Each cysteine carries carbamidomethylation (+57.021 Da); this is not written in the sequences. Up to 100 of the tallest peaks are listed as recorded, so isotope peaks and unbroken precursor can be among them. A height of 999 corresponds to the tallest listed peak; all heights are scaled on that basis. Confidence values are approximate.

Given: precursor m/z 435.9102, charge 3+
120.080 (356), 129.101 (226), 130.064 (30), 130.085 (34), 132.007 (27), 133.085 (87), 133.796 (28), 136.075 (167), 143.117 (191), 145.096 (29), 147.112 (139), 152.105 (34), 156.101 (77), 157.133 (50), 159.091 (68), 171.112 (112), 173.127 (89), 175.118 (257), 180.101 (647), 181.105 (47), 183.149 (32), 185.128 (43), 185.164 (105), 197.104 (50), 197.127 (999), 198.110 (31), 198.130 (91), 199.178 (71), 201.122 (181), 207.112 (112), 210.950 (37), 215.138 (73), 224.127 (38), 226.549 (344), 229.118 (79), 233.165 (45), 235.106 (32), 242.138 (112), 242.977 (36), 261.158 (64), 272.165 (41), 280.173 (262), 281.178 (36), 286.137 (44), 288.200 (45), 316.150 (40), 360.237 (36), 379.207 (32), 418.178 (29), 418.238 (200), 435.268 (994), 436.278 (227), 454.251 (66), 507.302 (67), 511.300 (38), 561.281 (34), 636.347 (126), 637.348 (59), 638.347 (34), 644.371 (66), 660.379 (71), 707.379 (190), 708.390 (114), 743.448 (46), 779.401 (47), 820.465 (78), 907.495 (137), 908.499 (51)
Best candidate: unknown
Measured neutral mass: 1304.709 Da

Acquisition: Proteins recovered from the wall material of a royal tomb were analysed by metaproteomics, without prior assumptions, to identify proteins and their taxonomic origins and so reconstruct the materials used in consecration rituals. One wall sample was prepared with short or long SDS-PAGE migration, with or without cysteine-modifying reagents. Experimental condition: material: tomb wall material. Proteins were digested with trypsin. The instrument in this experiment was Orbitrap Exploris 480.